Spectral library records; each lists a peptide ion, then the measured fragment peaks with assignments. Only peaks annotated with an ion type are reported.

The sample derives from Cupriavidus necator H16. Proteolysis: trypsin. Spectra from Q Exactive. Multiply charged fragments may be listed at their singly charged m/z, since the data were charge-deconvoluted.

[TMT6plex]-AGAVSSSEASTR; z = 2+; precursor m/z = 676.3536
102.056 3 imm E
112.088 4 imm R-NH3
158.093 5 y1-NH3
175.120 16 y1
230.172 31 cleaved tag
259.142 3 y2-NH3
273.214 5 a1
276.169 1 y2
301.210 6 b1
346.175 2 y3-NH3
358.231 3 b2
401.275 3 a3
429.268 7 b3
434.238 7 y4
528.338 5 b4
615.370 1 b5
702.403 1 b6
789.433 2 b7
824.378 3 y8
918.478 6 b8
923.447 3 y9
989.514 4 b9
994.485 2 y10
1051.506 8 y11
1076.550 2 b10
1351.712 100 precursor
Match confidence: firm

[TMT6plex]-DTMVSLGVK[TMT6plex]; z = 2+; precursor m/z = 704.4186
230.172 37 cleaved tag
258.146 1 int(SLG)
345.199 13 b1
376.278 21 y1
418.252 4 a2
446.248 9 b2
475.347 4 y2
532.368 13 y3
549.294 4 a3
559.279 1 b3-H2O
577.289 16 b3
645.452 5 y4
648.361 4 a4
676.356 12 b4
732.485 13 y5
745.376 3 b5-H2O
763.389 9 b5
831.554 5 y6
858.461 2 b6-H2O
876.473 4 b6
933.493 9 b7
962.594 3 y7
1032.564 4 b8
1063.643 4 y8
1407.835 100 precursor
Match confidence: firm

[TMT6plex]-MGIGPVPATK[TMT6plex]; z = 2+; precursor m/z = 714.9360
141.103 2 int(PA-CO)
155.082 3 int(GP)
169.098 3 int(PA)
169.134 3 int(PV-CO)
197.130 2 int(PV)
230.171 47 cleaved tag
254.151 2 int(GPV)
333.217 8 a1
361.212 13 b1
376.277 15 y1
390.239 2 a2
418.233 25 b2
477.324 9 y2
503.322 18 a3
531.317 19 b3
548.362 3 y3
588.339 18 b4
627.405 2 y4-H2O
645.414 63 y4
685.393 3 b5
756.465 18 a6
784.460 18 b6
841.536 8 y6
898.557 19 y7
952.550 3 b8
1011.639 2 y8
1053.594 2 b9
1068.662 7 y9
1428.868 100 precursor
Match confidence: firm

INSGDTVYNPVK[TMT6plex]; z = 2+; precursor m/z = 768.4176
136.077 8 imm Y
174.089 3 int(NS-CO)
183.114 8 int(TV-H2O)
201.125 5 int(TV)
202.084 8 int(NS)
211.109 4 b2-NH3
217.084 3 int(DT)
228.136 10 b2
230.172 42 cleaved tag
256.094 3 int(GDT-H2O)
260.090 5 int(SGD)
274.105 3 int(GDT)
278.115 6 int(YN)
298.142 3 b3-NH3
311.174 3 int(NPV)
315.168 3 b3
361.137 6 int(SGDT)
374.132 6 int(NSGD)
376.278 59 y1
475.347 13 y2
554.390 4 y3-H2O
572.399 100 y3
669.414 5 y4-NH3
686.443 33 y4
849.506 36 y5
948.571 5 y6
1049.625 4 y7
Match confidence: firm